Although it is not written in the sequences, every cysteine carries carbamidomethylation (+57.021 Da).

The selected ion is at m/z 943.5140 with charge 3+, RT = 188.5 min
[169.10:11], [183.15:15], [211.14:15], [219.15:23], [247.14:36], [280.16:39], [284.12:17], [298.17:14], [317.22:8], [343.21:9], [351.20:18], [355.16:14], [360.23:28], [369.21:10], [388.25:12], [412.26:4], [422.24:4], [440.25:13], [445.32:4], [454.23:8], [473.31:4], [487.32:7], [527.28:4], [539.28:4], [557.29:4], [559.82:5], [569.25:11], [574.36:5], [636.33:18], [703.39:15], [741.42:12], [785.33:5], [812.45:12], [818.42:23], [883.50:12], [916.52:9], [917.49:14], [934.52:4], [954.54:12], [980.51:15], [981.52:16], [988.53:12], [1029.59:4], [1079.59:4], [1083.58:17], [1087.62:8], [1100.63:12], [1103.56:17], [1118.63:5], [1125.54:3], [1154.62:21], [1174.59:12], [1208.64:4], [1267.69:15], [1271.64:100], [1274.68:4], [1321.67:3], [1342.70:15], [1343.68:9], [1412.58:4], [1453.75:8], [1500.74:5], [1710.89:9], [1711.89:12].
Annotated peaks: 317.22 [y3], 388.25 [y4], 487.32 [y5], 703.39 [y7], 818.42 [y8], 917.49 [y9], 988.53 [y10], 1103.56 [y11], 1174.59 [y12], 1271.64 [y13], 636.33 [y13++], 1500.74 [y16], 1710.89 [y18], 247.14 [b2], 360.23 [b3], 473.31 [b4], 574.36 [b5], 934.52 [b9], 1118.63 [b11], 916.52 [b9-H2O], 1029.59 [b10-H2O], 1100.63 [b11-H2O], 219.15 [a2], 445.32 [a4], 169.10 [int AP], 183.15 [int PL-CO], 211.14 [int PL], 280.16 [int PLS-H2O], 284.12 [int PAD], 298.17 [int PLS], 355.16 [int APAD], 369.21 [int APLS], 440.25 [int PLSAA], 454.23 [int PADAV], 569.25 [int PADAVD], 1711.89 [y18 isotope]
Peptide matches:
1. FVLITSTATLAPLSAAPADAVDSEVAGLK, probability 65%
2. FVLITSTATLAPLASAPADAVDSEVAGLK, probability 35%
The evidence is split between these peptides.
Measured neutral mass: 2827.520 Da

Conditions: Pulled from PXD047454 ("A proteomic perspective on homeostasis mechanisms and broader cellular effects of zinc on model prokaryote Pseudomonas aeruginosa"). Taxonomy: Pseudomonas aeruginosa PAO1. Conditions of this sample: material: cells; medium: M9 minimal medium; time: 16 h (mid-log phase). Digested with trypsin. These spectra were measured on Q Exactive.